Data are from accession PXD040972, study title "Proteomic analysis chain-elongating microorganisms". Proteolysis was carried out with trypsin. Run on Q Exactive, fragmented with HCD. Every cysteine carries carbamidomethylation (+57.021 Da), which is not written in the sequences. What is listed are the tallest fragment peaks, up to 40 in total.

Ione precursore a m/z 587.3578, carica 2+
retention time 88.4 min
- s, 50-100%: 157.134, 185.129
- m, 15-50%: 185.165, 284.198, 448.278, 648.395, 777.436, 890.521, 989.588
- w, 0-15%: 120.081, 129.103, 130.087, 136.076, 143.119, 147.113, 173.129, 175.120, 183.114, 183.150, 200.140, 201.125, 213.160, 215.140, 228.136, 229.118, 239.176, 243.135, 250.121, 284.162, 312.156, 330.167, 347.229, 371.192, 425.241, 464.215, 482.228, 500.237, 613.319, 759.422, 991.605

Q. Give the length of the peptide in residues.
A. 11 amino acid residues.

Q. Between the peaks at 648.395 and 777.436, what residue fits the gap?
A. The residue matching the gap of 129.041 is glutamate (E), residue mass 129.043.

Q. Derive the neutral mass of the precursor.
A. 1172.701 Da, found by subtracting 1.00728 from the m/z and multiplying the difference by 2.

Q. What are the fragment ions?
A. y1+ +K 147.113; y3+ +SI 347.229; y4+ +T 448.278; y6+ +SL 648.395; y7+ +E 777.436; y8+ +L 890.521; y9+ +V 989.588; b2+ +AI 185.129; b3+ +V 284.198; y1-H2O+ 129.103; y1-NH3+ 130.087; y7-H2O+ 759.422; a2+ 157.134; int(SL-CO) 173.129; int(SL-H2O) 183.114; int(IV-CO) 185.165; int(SL) 201.125; int(IV) 213.160; int(LT) 215.140; int(LE) 243.135; int(LES-H2O) 312.156; int(LES) 330.167

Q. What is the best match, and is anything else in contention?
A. AIVLESLTSIK
Match probability: 99%
Runners-up: none in contention